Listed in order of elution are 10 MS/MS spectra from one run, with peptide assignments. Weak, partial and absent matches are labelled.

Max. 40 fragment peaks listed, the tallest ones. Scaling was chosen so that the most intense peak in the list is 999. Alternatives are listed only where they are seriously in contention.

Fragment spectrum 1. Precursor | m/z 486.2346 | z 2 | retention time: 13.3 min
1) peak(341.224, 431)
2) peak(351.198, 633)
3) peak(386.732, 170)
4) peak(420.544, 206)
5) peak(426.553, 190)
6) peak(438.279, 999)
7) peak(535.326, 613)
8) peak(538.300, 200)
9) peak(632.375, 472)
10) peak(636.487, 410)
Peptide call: TAS(+79.97)PPPPPK
P(correct): 0.90
Competing matches: T(+79.97)ASPPPPPK, 0.05
Too few site-determining ions to place the modification firmly.
Calculated monoisotopic mass: 970.4525 Da
Bond coverage: 4 of 8
Organism: Homo sapiens
Measured neutral mass: 970.455 Da
Residues the ladder does not order: T1-S3, P7-K9
What each peak is for the leading candidate:
341.22	y3
351.20	y7-H3PO4++
438.28	y4
535.33	y5
632.38	y6

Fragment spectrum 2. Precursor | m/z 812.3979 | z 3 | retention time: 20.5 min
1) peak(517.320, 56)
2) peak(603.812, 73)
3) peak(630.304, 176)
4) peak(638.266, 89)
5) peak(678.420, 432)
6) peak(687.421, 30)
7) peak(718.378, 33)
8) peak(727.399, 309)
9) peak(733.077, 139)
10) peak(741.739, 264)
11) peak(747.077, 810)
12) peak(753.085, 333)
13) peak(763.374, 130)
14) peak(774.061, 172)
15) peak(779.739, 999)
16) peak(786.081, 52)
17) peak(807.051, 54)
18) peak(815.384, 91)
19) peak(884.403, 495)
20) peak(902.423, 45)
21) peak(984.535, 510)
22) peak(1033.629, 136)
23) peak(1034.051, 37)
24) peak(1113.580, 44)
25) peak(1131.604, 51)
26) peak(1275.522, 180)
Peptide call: RVGMADANS(+79.97)PPKPLSKPRT(+79.97)PR
P(correct): 0.40
Competing matches: RVGMADANS(+79.97)PPKPLS(+79.97)KPRTPR, 0.15
Too few site-determining ions to place the modification firmly.
Measured neutral mass: 2434.172 Da
What each peak is for the leading candidate:
517.32	y9-H3PO4++
603.81	b12-H3PO4++
630.30	b6
678.42	y12-H3PO4++
727.40	y12++
779.74	precursor-H3PO4+++
815.38	b8
884.40	b9-H3PO4
1033.63	y9-H3PO4
1113.58	y9-H2O
1131.60	y9

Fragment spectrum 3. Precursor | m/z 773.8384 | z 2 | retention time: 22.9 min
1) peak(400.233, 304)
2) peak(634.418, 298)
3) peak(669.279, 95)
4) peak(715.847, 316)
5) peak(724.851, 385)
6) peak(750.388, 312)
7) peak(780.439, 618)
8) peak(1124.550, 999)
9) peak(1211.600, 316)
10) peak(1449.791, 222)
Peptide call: S(+79.97)PASPSC(+57.02)PSPVPQR
P(correct): 0.80
Competing matches: SPAS(+79.97)PSC(+57.02)PSPVPQR, 0.10
Too few site-determining ions to place the modification firmly.
Organism: Homo sapiens
Measured neutral mass: 1545.662 Da
What each peak is for the leading candidate:
400.23	y3
669.28	b7-H3PO4
724.85	precursor-H3PO4++
780.44	y7
1124.55	y10
1211.60	y11

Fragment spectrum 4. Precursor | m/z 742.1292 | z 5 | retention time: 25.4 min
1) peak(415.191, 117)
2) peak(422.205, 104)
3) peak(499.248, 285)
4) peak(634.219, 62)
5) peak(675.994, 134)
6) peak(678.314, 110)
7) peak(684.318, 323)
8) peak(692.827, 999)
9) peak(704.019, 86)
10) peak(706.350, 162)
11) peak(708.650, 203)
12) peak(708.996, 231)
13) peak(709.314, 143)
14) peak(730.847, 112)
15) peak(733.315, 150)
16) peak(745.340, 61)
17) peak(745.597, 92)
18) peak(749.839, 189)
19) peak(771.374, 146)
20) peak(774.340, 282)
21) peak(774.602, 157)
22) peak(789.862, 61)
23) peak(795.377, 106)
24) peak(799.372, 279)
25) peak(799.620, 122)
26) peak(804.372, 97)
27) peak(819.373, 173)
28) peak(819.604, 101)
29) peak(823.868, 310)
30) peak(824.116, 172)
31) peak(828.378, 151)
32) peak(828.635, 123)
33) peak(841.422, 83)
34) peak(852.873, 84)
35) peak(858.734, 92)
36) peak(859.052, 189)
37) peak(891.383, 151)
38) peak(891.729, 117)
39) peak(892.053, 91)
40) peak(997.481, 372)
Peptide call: IWDPTPSHT(+79.97)PAGAATPGRGDT(+79.97)PGHATPGHGGATSSAR
P(correct): 0.10
Competing matches: IWDPT(+79.97)PSHTPAGAATPGRGDT(+79.97)PGHATPGHGGATSSAR, 0.10; IWDPTPSHT(+79.97)PAGAAT(+79.97)PGRGDTPGHATPGHGGATSSAR, 0.05; IWDPT(+79.97)PSHT(+79.97)PAGAATPGRGDTPGHATPGHGGATSSAR, 0.05
Too few site-determining ions to place the modification firmly.
Measured neutral mass: 3705.610 Da
What each peak is for the leading candidate:
415.19	b3
422.21	y9++
499.25	y11++
692.83	b14-H3PO4++
706.35	y8
708.65	y22+++
730.85	y16++
997.48	y11

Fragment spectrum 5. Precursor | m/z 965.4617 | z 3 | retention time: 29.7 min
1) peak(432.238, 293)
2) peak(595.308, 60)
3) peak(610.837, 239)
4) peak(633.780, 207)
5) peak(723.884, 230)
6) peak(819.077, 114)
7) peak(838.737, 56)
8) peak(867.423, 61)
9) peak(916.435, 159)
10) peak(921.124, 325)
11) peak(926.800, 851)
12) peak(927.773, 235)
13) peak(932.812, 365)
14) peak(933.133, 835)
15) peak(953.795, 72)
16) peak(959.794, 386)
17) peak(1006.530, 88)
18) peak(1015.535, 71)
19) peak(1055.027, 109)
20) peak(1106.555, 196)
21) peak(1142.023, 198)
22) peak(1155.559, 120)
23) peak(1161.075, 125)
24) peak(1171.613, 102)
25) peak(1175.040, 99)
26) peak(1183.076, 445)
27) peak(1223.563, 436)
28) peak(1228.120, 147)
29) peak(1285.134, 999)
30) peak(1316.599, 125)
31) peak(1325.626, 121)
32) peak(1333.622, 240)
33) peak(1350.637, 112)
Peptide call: QVDLESNPQNRS(+79.97)PESRPSVVYPSTK
P(correct): 0.80
Competing matches: QVDLES(+79.97)NPQNRSPESRPSVVYPSTK, 0.05
Too few site-determining ions to place the modification firmly.
Organism: Homo sapiens
Measured neutral mass: 2893.363 Da
What each peak is for the leading candidate:
432.24	y4
595.31	y5
610.84	y11++
723.88	y13++
932.81	precursor-H3PO4+++
959.79	precursor-NH3+++
1055.03	y18++
1106.56	y20-H3PO4++
1142.02	b20-NH3++
1155.56	y20++
1183.08	b21-H3PO4++
1223.56	b21-NH3++
1285.13	y23-H3PO4++
1325.63	b24-H3PO4++
1350.64	b12-H3PO4

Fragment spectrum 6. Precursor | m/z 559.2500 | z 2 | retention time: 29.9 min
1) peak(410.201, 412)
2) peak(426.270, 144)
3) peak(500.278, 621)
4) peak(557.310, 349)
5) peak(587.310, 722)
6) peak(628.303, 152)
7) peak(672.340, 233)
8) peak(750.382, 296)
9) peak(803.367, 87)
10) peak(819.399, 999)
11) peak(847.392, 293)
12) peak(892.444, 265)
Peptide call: SLS(+79.97)YSPVER
P(correct): 0.98
Calculated monoisotopic mass: 1116.4853 Da
Bond coverage: 3 of 8
Organism: Homo sapiens
Measured neutral mass: 1116.485 Da
Residues the ladder does not order: S1-S3, P6-R9
What each peak is:
410.20	y7-H3PO4++
500.28	y4
587.31	y5
750.38	y6
819.40	y7-H3PO4

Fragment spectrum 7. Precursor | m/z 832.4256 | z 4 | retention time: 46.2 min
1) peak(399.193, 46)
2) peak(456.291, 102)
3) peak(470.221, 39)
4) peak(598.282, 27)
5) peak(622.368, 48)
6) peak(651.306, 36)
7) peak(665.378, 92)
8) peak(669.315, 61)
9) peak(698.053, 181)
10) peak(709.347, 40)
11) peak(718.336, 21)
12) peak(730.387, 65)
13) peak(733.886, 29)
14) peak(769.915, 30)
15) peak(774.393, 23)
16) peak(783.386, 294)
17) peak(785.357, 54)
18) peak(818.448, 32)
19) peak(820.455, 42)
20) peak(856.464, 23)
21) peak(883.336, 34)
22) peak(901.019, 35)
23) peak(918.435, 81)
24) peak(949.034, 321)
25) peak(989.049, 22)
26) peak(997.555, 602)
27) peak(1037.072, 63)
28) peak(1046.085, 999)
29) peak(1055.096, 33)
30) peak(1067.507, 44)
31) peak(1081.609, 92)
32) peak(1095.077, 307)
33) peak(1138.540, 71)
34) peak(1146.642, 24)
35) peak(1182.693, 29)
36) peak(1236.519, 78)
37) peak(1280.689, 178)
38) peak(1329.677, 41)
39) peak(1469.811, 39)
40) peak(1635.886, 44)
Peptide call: ESAAPAAAPTAEAPPPSVVTRPEPQALPS(+79.97)PAIR
P(correct): 0.85
Calculated monoisotopic mass: 3325.6708 Da
Bond coverage: 6 of 32
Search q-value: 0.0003
Organism: Homo sapiens
Measured neutral mass: 3325.673 Da
Residues the ladder does not order: E1-A7, P9-E12, P14-V18, V19-S29, P30-R33
What each peak is:
456.29	y4
470.22	PTAEA internal
598.28	b7
622.37	y6-H3PO4
651.31	b8-H2O
669.32	b8
730.39	y20+++
856.46	y15++
949.03	y18-H3PO4++
997.56	y19-H3PO4++
1046.09	y20-H3PO4++
1067.51	b12
1081.61	y21-H3PO4++
1095.08	y20++
1138.54	b13
1280.69	y25-H3PO4++
1329.68	y25++

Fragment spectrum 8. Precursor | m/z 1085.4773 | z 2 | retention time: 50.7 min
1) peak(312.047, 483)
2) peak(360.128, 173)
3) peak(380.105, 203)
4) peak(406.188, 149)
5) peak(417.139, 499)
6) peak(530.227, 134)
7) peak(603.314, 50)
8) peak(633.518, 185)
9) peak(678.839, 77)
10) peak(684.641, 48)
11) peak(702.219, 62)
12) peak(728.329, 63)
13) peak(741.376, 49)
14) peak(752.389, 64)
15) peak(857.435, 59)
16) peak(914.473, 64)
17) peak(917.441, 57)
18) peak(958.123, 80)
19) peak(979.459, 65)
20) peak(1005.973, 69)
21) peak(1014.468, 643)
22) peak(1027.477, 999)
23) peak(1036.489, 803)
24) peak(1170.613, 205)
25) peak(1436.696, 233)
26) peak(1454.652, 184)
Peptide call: (+42.01)-MEGGLADGEPDRTS(+79.97)LLGDSK
P(correct): 0.45
Competing matches: (+42.01)-MEGGLADGEPDRT(+79.97)SLLGDSK, 0.25; (+42.01)-MEGGLADGEPDRTSLLGDS(+79.97)K, 0.20
Too few site-determining ions to place the modification firmly.
Organism: Homo sapiens
Measured neutral mass: 2168.940 Da
What each peak is for the leading candidate:
360.13	b3
406.19	y4
417.14	b4
530.23	b5
678.84	y13-H3PO4++
1036.49	precursor-H3PO4++
1170.61	y11-H3PO4
1454.65	y13

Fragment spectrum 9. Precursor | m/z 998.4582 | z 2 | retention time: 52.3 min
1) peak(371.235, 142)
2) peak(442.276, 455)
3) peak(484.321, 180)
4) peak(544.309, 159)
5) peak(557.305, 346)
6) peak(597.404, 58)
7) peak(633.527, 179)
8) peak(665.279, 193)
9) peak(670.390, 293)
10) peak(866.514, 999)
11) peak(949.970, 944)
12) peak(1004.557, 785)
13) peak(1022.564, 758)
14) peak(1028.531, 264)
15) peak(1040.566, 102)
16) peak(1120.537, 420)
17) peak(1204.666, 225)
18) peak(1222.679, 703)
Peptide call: AGMSSNQSISS(+79.97)PVLDAVPR
P(correct): 0.85
Competing matches: AGMSSNQSIS(+79.97)SPVLDAVPR, 0.05
Too few site-determining ions to place the modification firmly.
Calculated monoisotopic mass: 1994.9133 Da
Bond coverage: 6 of 18
Organism: Homo sapiens
Measured neutral mass: 1994.902 Da
Residues the ladder does not order: A1-I9, S10-S11, P12-V13, V17-R19
What each peak is for the leading candidate:
371.24	y3
442.28	y4
557.31	y5
670.39	y6
866.51	y8
1022.56	y10-H3PO4
1120.54	y10
1222.68	y12-H3PO4

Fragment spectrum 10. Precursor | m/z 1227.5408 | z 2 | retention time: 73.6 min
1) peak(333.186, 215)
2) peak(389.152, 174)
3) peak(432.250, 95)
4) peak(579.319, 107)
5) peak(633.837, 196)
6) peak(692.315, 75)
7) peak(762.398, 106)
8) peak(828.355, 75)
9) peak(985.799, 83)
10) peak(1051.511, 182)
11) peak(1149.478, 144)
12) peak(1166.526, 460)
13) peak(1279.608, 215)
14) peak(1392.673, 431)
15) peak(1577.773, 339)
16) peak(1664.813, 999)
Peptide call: LC(+57.02)DFGVSGQLIDSMANS(+79.97)FVGTR
P(correct): 0.75
Competing matches: LC(+57.02)DFGVSGQLIDS(+79.97)MANSFVGTR, 0.20
Too few site-determining ions to place the modification firmly.
Measured neutral mass: 2453.067 Da
What each peak is for the leading candidate:
333.19	y3
389.15	b3
432.25	y4
579.32	y5
692.32	b6
762.40	y7-H3PO4
1051.51	y10-H3PO4
1149.48	y10
1166.53	y11-H3PO4
1279.61	y12-H3PO4
1392.67	b13
1577.77	y15-H3PO4
1664.81	y16-H3PO4

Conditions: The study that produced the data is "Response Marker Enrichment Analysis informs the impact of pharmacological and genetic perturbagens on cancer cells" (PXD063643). The sample under study is from Homo sapiens. Sample conditions: strain: MV4-11; material: acute myeloid leukaemia cell line cells; health: acute myeloid leukaemia; extract: phosphopeptide enrichment (TiO2). The protease here was trypsin. Acquisition was done on Q Exactive.